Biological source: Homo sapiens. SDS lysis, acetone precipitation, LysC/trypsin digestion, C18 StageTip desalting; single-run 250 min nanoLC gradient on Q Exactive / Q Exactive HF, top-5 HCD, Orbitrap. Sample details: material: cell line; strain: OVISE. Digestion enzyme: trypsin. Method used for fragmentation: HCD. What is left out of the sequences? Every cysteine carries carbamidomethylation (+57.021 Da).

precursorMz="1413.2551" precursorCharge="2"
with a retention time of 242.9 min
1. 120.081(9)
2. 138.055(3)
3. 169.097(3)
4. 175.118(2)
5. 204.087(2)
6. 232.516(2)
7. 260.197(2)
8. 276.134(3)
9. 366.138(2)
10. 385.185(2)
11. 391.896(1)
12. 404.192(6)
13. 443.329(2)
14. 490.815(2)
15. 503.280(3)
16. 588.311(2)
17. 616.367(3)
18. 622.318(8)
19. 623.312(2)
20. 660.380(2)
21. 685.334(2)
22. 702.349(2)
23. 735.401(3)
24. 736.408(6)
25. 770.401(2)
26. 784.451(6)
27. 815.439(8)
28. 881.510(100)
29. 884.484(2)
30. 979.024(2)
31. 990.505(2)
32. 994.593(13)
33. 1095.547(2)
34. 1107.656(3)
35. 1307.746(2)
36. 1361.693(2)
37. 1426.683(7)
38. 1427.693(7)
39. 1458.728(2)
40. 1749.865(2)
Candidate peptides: {"FQQLANISMSGNNLAEILPPALQDIK": 0.99}
Mods: none
Elemental formula: C125H205N33O39S
Monoisotopic mass: 2824.4793 Da
Precursor mass error: +5.8 ppm
Protein match: Nesprin-2 (SYNE2, Q8WXH0)
Residues: 5408-5433
Protein's organism: Homo sapiens
Precursor neutral mass: 2824.496 Da
Order not fixed by the main ion series: F1-Q2, L4-A5, S8-L14, A15-E16, P20-A21, Q23-D24, I25-K26
Identified fragments: y(8) (881.510); y(9) (994.593); Imm-F (120.081); b(7) (815.439); int PPALQD (622.318); y(7) (784.451); b(3) (404.192); b(2) (276.134); y(10) (1107.656); y(5) (616.367); int PA (169.097); y(4) (503.280); y(12) (1307.746); b(6) (702.349); b(5) (588.311); y(2) (260.197); b(6)-NH3 (685.334)